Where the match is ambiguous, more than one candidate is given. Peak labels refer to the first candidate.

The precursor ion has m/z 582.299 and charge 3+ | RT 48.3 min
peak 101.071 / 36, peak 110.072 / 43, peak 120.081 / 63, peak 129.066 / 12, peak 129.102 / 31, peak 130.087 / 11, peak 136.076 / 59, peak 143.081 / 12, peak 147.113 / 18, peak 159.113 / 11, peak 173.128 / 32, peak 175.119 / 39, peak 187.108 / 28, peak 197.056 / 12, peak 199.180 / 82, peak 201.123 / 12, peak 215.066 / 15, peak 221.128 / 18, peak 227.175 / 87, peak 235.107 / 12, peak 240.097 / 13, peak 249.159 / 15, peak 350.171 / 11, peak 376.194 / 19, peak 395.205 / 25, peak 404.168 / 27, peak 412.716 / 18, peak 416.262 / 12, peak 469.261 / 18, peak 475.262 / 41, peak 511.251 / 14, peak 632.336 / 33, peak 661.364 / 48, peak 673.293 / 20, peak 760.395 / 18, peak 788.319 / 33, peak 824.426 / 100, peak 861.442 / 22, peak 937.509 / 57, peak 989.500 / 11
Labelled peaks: 175.119 is y_1 +R, 416.262 is y_3 +LQ, 632.336 is y_5 +SE, 760.395 is y_6 +Q, 861.442 is y_7 +T, 989.500 is y_8 +Q, 240.097 is b_2-H2O, 511.251 is b_5-H2O, 101.071 is a_1
Match: QELSAVQQTQSELQR
Estimated confidence: 90%
Modified residues: none | Formula: C71H121N23O28 | Calculated monoisotopic mass: 1743.8751 Da | Bonds covered: 6 of 14 | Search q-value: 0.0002 | From protein: Aluminum tubes, isoform G (alt, Q960Y8) | Organism: Drosophila melanogaster | Residues whose order the peaks leave open: Q1-Q7, S11-E12, L13-Q14

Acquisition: In terms of species, the sample is from Drosophila melanogaster. Digestion of the proteins employed trypsin. The measurements used Q Exactive as the mass spectrometer and HCD for fragmentation.